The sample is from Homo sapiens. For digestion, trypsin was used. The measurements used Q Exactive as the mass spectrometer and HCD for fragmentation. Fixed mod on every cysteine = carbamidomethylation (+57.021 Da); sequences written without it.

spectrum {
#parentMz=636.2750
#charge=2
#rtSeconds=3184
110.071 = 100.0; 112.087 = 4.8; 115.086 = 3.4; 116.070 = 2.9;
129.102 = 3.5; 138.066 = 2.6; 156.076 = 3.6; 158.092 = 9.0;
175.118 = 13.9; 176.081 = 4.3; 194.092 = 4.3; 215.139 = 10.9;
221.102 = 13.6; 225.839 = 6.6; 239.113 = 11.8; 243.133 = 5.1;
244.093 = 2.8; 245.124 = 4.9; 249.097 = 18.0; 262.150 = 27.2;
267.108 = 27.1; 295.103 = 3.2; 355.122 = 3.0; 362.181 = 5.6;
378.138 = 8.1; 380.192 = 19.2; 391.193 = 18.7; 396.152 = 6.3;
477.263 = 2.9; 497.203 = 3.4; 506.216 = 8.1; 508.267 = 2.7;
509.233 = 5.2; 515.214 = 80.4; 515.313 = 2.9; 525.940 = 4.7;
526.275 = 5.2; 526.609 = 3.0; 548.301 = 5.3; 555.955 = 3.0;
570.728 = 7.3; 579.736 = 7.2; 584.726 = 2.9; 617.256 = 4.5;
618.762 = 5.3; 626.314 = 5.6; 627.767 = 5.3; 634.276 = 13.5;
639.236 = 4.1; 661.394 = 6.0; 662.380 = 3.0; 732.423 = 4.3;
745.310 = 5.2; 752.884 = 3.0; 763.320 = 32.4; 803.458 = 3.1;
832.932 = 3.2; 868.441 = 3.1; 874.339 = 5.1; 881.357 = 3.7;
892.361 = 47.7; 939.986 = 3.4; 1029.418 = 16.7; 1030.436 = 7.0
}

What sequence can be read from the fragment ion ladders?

Precursor at m/z 636.2750 and 2+, hence neutral mass 1270.535 Da.

y ladder from the C-terminus, baseline water + proton = 19.018:
y1 175.118: +156.100 = R
y2 262.150: +87.032 = S
y3 391.193: +129.043 = E
y4 506.216: +115.023 = D
y5 634.276: +128.060 = Q
y6 763.320: +129.044 = E
y7 892.361: +129.041 = E
y8 1029.418: +137.057 = H
Remainder from the last y ion to MH+: 242.12 = possibly E + L/I, or K + N (order not shown)

b series read N-terminus first; origin at a proton (1.007):
b2 243.133: +242.126 = possibly E + L/I, or K + N (order not shown)
b3 380.192: +137.059 = H
b4 509.233: +129.041 = E
b(n) 881.357: +372.124 = a gap, not read here
Beyond the last b ion, up to the whole peptide (MH+, less water): 372.18 = maybe W + W

These steps get as far as [242.126 Da]HEEQDESR, leaving the gaps open.

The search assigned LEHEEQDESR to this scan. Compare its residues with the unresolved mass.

242.126 Da is LE, whose residues add up to 242.127.
Whole peptide: calculated 1270.543 Da, measured 1270.535.

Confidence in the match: 0.99
Annotated peaks: 175.12 y1 +R | 262.15 y2 +S | 391.19 y3 +E | 506.22 y4 +D | 634.28 y5 +Q | 763.32 y6 +E | 892.36 y7 +E | 1029.42 y8 +H | 515.21 y8++ | 579.74 y9++ +E | 243.13 b2 +LE | 380.19 b3 +H | 509.23 b4 +E | 881.36 b7 +EQD | 158.09 y1-NH3 | 245.12 y2-NH3 | 617.26 y5-NH3 | 745.31 y6-H2O | 570.73 y9-H2O++ | 362.18 b3-H2O | 215.14 a2 | 627.77 parent-NH3++ | 239.11 int(EH-CO) | 244.09 int(QD) | 249.10 int(EH-H2O) | 267.11 int(EH) | 378.14 int(EHE-H2O) | 396.15 int(EHE) | 110.07 H immonium | 112.09 R-NH3 immonium